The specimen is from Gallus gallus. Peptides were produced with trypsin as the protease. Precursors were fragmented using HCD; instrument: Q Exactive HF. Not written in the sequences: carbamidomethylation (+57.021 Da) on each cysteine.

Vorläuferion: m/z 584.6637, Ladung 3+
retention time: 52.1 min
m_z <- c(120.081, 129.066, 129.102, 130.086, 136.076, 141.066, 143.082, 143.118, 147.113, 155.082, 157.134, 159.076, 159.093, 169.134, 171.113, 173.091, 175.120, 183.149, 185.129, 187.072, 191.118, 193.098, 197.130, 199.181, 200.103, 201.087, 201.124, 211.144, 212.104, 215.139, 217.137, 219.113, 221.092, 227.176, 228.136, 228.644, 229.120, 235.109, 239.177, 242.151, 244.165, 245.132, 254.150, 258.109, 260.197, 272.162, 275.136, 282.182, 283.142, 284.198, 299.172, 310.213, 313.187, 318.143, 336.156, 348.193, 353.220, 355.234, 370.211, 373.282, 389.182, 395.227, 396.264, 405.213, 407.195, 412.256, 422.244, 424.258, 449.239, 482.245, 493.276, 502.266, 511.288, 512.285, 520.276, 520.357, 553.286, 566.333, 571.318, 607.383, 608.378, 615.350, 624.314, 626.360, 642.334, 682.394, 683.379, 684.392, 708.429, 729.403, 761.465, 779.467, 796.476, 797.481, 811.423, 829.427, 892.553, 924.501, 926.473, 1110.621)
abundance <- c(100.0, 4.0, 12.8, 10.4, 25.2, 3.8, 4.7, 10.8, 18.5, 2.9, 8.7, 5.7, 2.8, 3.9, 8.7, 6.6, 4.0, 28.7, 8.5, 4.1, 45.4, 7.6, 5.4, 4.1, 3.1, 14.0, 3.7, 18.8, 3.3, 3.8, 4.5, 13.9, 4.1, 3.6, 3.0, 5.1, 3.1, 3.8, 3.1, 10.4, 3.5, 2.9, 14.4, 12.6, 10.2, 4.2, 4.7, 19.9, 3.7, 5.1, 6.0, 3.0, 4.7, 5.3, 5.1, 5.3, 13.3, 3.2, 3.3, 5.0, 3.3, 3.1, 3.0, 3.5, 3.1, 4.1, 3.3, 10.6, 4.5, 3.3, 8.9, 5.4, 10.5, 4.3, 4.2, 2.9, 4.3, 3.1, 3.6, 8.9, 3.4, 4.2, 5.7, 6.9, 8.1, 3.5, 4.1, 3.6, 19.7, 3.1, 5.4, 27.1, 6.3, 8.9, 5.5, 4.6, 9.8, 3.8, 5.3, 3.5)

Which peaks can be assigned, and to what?
y1 147.113
y2 260.197
y3 373.282
y5 607.383
y6 708.429
y7 779.467
y8 892.553
y10 1110.621
b2 219.113
b6 571.318
b8 729.403
y1-H2O 129.102
y1-NH3 130.086
y7-H2O 761.465
a2 191.118
internal PLA 282.182
internal TSF-H2O 318.143
internal TSF 336.156
internal SFL 348.193
internal PLAA 353.220
internal ATSF 407.195
internal PLAAA 424.258
internal TSFL 449.239
internal PLAAAS 511.288
imm F 120.081

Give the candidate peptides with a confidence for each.
AFPLAAASMLATSFLIK
Estimated probability: 99%

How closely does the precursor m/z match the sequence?
The calculated m/z comes out at 584.6637, for an error of +0.1 ppm.